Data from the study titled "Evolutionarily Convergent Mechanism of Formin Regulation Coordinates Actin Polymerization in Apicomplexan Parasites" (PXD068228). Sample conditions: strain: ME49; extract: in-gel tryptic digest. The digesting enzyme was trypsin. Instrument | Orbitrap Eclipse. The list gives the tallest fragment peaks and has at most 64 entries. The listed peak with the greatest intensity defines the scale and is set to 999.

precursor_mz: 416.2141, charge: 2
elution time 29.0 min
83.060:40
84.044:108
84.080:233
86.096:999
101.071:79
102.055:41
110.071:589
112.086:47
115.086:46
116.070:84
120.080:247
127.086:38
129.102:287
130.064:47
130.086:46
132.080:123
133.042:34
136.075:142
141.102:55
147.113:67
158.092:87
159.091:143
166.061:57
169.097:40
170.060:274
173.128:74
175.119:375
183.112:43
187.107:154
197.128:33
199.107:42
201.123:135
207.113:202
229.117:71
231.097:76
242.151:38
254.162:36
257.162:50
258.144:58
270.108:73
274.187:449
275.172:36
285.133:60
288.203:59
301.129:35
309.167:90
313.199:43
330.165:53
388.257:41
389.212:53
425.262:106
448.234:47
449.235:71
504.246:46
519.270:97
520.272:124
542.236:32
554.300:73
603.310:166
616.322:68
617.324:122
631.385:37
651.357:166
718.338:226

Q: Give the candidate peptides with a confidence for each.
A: IDVDDVR
Confidence: very high

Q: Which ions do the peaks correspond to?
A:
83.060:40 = unknown
84.044:108 = unknown
84.080:233 = unknown
86.096:999 = imm. L/I
101.071:79 = unknown
102.055:41 = unknown
110.071:589 = unknown
112.086:47 = imm. R-NH3
115.086:46 = unknown
116.070:84 = unknown
120.080:247 = unknown
127.086:38 = unknown
129.102:287 = unknown
130.064:47 = unknown
130.086:46 = unknown
132.080:123 = unknown
133.042:34 = unknown
136.075:142 = unknown
141.102:55 = unknown
147.113:67 = unknown
158.092:87 = y(1)-NH3
159.091:143 = unknown
166.061:57 = unknown
169.097:40 = unknown
170.060:274 = unknown
173.128:74 = unknown
175.119:375 = y(1)
183.112:43 = unknown
187.107:154 = unknown
197.128:33 = unknown
199.107:42 = unknown
201.123:135 = a(2)
207.113:202 = unknown
229.117:71 = b(2)
231.097:76 = unknown
242.151:38 = unknown
254.162:36 = unknown
257.162:50 = y(2)-NH3
258.144:58 = unknown
270.108:73 = unknown
274.187:449 = y(2)
275.172:36 = unknown
285.133:60 = unknown
288.203:59 = unknown
301.129:35 = unknown
309.167:90 = unknown
313.199:43 = unknown
330.165:53 = unknown
388.257:41 = unknown
389.212:53 = y(3)
425.262:106 = unknown
448.234:47 = unknown
449.235:71 = unknown
504.246:46 = y(4)
519.270:97 = unknown
520.272:124 = unknown
542.236:32 = unknown
554.300:73 = unknown
603.310:166 = y(5)
616.322:68 = unknown
617.324:122 = unknown
631.385:37 = unknown
651.357:166 = unknown
718.338:226 = y(6)

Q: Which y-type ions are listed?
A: y1, y2, y3, y4, y5 and y6.

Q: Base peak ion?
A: At m/z 86.096 the ion is imm. L/I, which denotes the immonium ion of leucine or isoleucine.